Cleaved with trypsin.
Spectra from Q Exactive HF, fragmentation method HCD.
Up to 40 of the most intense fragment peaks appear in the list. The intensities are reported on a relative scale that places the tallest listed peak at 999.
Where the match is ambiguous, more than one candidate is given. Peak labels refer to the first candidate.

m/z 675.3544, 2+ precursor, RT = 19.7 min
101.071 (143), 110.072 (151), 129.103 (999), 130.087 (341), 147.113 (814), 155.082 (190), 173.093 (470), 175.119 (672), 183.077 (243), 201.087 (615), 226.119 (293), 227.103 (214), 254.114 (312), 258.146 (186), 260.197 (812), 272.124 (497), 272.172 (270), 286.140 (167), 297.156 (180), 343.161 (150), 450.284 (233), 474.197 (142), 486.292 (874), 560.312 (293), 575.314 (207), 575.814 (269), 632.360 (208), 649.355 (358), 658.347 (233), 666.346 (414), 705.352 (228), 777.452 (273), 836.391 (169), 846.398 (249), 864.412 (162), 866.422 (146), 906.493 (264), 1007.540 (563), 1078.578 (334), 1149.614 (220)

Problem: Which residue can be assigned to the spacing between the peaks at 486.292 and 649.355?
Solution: A gap of 163.063 fits tyrosine (Y), residue mass 163.063.

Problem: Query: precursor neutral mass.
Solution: 1348.694 Da [(m/z − 1.00728) × 2].

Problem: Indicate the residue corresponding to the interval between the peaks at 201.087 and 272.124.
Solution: The observed gap, 71.037, agrees with the residue mass of alanine (A), 71.037.

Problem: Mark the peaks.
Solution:
mz,ion
129.103,y1-H2O
486.292,y4
147.113,y1
260.197,y2
201.087,b2
1007.540,y8
272.124,b3
173.093,a2
666.346,precursor-H2O++
649.355,y5
130.087,y1-NH3
1078.578,y9
254.114,b3-H2O
777.452,y6
575.814,y10++ 13C
906.493,y7
846.398,b8-H2O
183.077,b2-H2O
1149.614,y10
227.103,int. PE
575.314,y10++
258.146,int. EK
864.412,b8
343.161,b4

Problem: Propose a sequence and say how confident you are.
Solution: EAAATEKYPELK [99%]

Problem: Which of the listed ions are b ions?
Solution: b2, b3, b4 and b8.

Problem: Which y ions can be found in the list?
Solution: y1, y2, y4, y5, y6, y7, y8, y9 and y10.

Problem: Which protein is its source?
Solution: Uncharacterized protein LOC116290139 (LOC116290139, A0A6P8H980, Actinia tenebrosa), residues 395 to 406.